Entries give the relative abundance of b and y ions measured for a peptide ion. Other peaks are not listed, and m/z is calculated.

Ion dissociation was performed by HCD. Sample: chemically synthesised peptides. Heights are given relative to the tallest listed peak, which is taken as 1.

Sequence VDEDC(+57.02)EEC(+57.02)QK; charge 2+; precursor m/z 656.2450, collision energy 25
147.113   0.310 (y_1)
215.103   0.770 (b_2)
344.145   0.220 (b_3)
427.163   0.140 (y_6^2)
435.202   0.420 (y_3)
459.172   0.220 (b_4)
549.197   0.480 (y_8^2)
564.245   0.360 (y_4)
606.711   0.440 (y_9^2)
693.287   0.460 (y_5)
853.318   0.750 (y_6)
968.345   1.000 (y_7)
1097.387   0.910 (y_8)
1212.414   0.840 (y_9)

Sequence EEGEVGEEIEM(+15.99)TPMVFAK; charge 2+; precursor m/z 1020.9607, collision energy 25
147.113   0.160 (y_1)
218.150   0.180 (y_2)
259.092   0.060 (b_2)
316.114   0.080 (b_3)
365.218   0.410 (y_3)
445.157   0.180 (b_4)
464.287   0.060 (y_4)
544.225   0.230 (b_5)
601.246   0.060 (b_6)
692.380   0.170 (y_6)
730.289   0.160 (b_7)
793.428   0.090 (y_7)
798.886   0.130 (y_14^2)
859.332   0.140 (b_8)
891.918   0.070 (y_16^2)
940.463   0.260 (y_8)
956.439   0.140 (y_17^2)
972.416   0.080 (b_9)
1069.506   0.660 (y_9)
1101.458   0.060 (b_10)
1182.590   0.360 (y_10)
1311.632   0.330 (y_11)
1349.541   0.070 (b_12)
1440.675   0.190 (y_12)
1497.696   1.000 (y_13)
1596.765   0.160 (y_14)

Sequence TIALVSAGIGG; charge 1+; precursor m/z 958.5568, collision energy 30
215.139   0.210 (b_2)
246.145   0.030 (y_3)
286.176   1.000 (b_3)
399.260   0.740 (b_4)
461.235   0.080 (y_6)
498.329   0.210 (b_5)
585.361   0.080 (b_6)
656.398   0.060 (b_7)
713.419   0.260 (b_8)

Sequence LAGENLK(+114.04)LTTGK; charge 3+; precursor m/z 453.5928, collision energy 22
185.128   0.240 (b_2)
204.134   0.060 (y_2)
305.182   0.100 (y_3)
371.193   0.020 (b_4)
381.229   0.070 (y_6^2)
406.230   0.220 (y_4)
420.732   0.040 (b_7^2)
437.771   0.050 (y_7^2)
477.274   0.010 (b_8^2)
485.235   0.080 (b_5)
494.793   0.100 (y_8^2)
519.314   0.390 (y_5)
559.314   0.070 (y_9^2)
587.825   1.000 (y_10^2)
598.320   0.060 (b_6)
623.344   1.000 (y_11^2)
761.452   0.150 (y_6)
840.457   0.050 (b_7)
874.536   0.040 (y_7)
988.579   0.030 (y_8)

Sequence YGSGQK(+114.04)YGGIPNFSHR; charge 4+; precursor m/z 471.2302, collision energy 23
175.119   0.030 (y_1)
221.092   0.130 (b_2)
273.643   0.040 (y_4^2)
308.124   0.040 (b_3)
312.178   0.040 (y_2)
328.839   0.020 (y_9^3)
330.664   0.010 (y_5^2)
365.146   0.010 (b_4)
368.175   0.100 (b_6^2)
379.191   1.000 (y_6^2)
383.193   0.040 (y_10^3)
399.210   0.130 (y_3)
449.706   0.040 (b_7^2)
463.906   0.110 (y_11^3)
464.243   0.190 (y_8^2)
492.754   0.630 (y_9^2)
506.592   0.010 (y_12^3)
506.728   0.020 (b_9^2)
525.599   0.040 (y_13^3)
546.278   0.120 (y_4)
554.610   0.160 (y_14^3)
563.270   0.040 (b_10^2)
573.617   0.250 (y_15^3)
574.286   0.520 (y_10^2)
660.321   0.080 (y_5)
668.818   0.030 (b_12^2)
695.355   0.030 (y_11^2)
735.342   0.110 (b_6)
757.374   0.460 (y_6)
759.384   0.040 (y_12^2)
898.405   0.020 (b_7)
984.501   0.010 (y_9)
1012.448   0.030 (b_9)
1125.532   0.020 (b_10)

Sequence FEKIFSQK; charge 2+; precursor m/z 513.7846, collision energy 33
147.113   0.530 (y_1)
275.171   0.140 (y_2)
277.118   0.330 (b_2)
362.203   0.550 (y_3)
375.729   0.320 (y_6^2)
405.213   0.120 (b_3)
440.250   0.130 (y_7^2)
509.272   0.830 (y_4)
518.297   0.260 (b_4)
622.356   0.820 (y_5)
665.366   0.090 (b_5)
750.451   1.000 (y_6)
752.398   0.040 (b_6)
879.493   0.310 (y_7)

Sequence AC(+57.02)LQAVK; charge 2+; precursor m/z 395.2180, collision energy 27
147.113   0.180 (y_1)
232.075   0.360 (b_2)
246.181   0.090 (y_2)
317.218   0.190 (y_3)
345.159   0.030 (b_3)
359.699   0.260 (y_6^2)
445.277   0.190 (y_4)
473.218   0.070 (b_4)
544.255   0.040 (b_5)
558.361   1.000 (y_5)
718.392   0.280 (y_6)

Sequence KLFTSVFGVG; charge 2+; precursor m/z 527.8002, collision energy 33
175.108   0.180 (y_2)
232.129   0.040 (y_3)
242.186   0.020 (b_2)
379.198   0.030 (y_4)
389.255   0.060 (b_3)
412.239   0.040 (b_7^2)
440.750   0.010 (b_8^2)
490.302   0.030 (b_4)
577.334   0.090 (b_5)
676.403   0.620 (b_6)
823.471   0.100 (b_7)
880.493   1.000 (b_8)

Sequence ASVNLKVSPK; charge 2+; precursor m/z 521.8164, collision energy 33
147.113   0.250 (y_1)
159.076   0.270 (b_2)
244.166   0.530 (y_2)
258.145   0.050 (b_3)
331.198   0.460 (y_3)
336.226   0.030 (y_6^2)
372.188   0.120 (b_4)
393.248   0.330 (y_7^2)
430.266   0.260 (y_4)
442.782   0.410 (y_8^2)
485.272   0.120 (b_5)
486.298   0.470 (y_9^2)
558.361   0.500 (y_5)
671.445   0.410 (y_6)
712.435   0.120 (b_7)
785.488   1.000 (y_7)
799.467   0.160 (b_8)
884.556   0.280 (y_8)
971.588   0.090 (y_9)

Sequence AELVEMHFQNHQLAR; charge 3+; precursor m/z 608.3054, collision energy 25
175.119   0.020 (y_1)
201.087   0.390 (b_2)
312.682   0.010 (y_5^2)
314.171   0.220 (b_3)
359.240   0.020 (y_3)
369.704   0.010 (y_6^2)
413.239   0.040 (b_4)
487.299   0.040 (y_4)
507.267   0.070 (y_8^2)
542.282   0.030 (b_5)
575.797   0.190 (y_9^2)
624.358   0.020 (y_5)
641.317   0.260 (y_10^2)
668.809   0.020 (b_11^2)
705.838   0.650 (y_11^2)
738.401   0.020 (y_6)
755.373   0.790 (y_12^2)
810.381   0.010 (b_7)
811.915   1.000 (y_13^2)
866.459   0.030 (y_7)
876.436   0.070 (y_14^2)
1013.528   0.030 (y_8)
1150.586   0.010 (y_9)

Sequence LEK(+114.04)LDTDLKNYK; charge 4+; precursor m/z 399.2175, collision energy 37
147.113   0.480 (y_1)
243.134   0.240 (b_2)
276.661   0.060 (y_4^2)
310.176   0.460 (y_2)
333.203   0.610 (y_5^2)
390.716   0.110 (y_6^2)
424.219   1.000 (y_3)
441.240   0.260 (y_7^2)
485.272   0.140 (b_3)
498.753   0.230 (y_8^2)
552.314   0.860 (y_4)
555.295   0.210 (y_9^2)
665.398   0.410 (y_5)
780.425   0.280 (y_6)
881.473   0.160 (y_7)
996.500   0.190 (y_8)
1109.584   0.080 (y_9)